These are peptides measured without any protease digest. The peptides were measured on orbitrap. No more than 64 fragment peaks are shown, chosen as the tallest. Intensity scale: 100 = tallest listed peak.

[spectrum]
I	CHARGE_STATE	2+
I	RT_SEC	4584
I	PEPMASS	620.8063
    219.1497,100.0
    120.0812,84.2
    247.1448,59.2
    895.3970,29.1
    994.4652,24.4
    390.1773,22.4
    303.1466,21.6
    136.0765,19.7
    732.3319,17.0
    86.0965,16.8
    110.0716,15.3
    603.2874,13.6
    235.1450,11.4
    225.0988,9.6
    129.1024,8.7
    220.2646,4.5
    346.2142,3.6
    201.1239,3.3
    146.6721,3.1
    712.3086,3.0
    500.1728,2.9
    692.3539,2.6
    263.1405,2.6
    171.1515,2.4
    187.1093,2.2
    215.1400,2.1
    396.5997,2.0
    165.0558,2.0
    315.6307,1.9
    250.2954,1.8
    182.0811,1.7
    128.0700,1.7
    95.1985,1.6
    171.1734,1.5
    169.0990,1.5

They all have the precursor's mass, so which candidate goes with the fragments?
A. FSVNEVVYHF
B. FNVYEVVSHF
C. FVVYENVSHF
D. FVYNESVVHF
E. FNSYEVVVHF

FVVYENVSHF (C). Totals of matched b and y ions: 1 for A, 2 for B, 8 for C, 3 for D and 1 for E.

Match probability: 0.99
Ions assigned:
ion	m/z
imm. H	110.0716
imm. F	120.0812
imm. Y	136.0765
int(VS-H2O)	169.0990
int(VS)	187.1093
a_2	219.1497
int(SH)	225.0988
int(VY-CO)	235.1450
b_2	247.1448
int(VY)	263.1405
y_2	303.1466
b_3	346.2142
y_3	390.1773
y_5	603.2874
y_6	732.3319
y_7	895.3970
y_8	994.4652